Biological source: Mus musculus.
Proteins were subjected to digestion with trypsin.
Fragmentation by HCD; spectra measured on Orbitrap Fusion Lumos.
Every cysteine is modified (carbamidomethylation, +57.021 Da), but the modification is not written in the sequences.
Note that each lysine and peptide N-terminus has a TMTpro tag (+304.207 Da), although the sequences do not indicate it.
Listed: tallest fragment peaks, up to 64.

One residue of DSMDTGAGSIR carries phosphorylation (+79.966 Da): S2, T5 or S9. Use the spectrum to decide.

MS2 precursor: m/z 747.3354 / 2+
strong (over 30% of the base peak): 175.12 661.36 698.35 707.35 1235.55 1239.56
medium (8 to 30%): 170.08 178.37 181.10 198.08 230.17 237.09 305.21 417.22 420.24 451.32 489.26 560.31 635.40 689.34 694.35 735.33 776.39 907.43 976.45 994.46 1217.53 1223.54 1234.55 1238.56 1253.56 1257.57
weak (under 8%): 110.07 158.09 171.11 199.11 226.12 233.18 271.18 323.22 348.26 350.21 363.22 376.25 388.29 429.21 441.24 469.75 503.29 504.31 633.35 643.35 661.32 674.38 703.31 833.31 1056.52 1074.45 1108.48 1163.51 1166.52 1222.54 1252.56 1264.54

Ion(s) y(7) at 661.36, y(8) at 776.39 and y(9) at 907.43: match for S2, no match for T5. The site that agrees with y(6) at 560.31, y(7) at 661.36 and y(9) at 907.43 is S2 and not S9. Result: site S2, DS[+79.9663]MDTGAGSIR.

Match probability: 0.99
Peak assignments:
  175.12 y(1)
  503.29 y(5)
  560.31 y(6)
  661.36 y(7)
  776.39 y(8)
  907.43 y(9)
  420.24 b(1)
  833.31 b(4)
  158.09 y(1)-NH3
  271.18 y(2)-NH3
  643.35 y(7)-H2O
  976.45 y(10)-H3PO4
  489.26 b(2)-H3PO4
  735.33 b(4)-H3PO4
  1108.48 b(9)-H3PO4
  698.35 precursor-H3PO4²⁺
  305.21 cleaved tag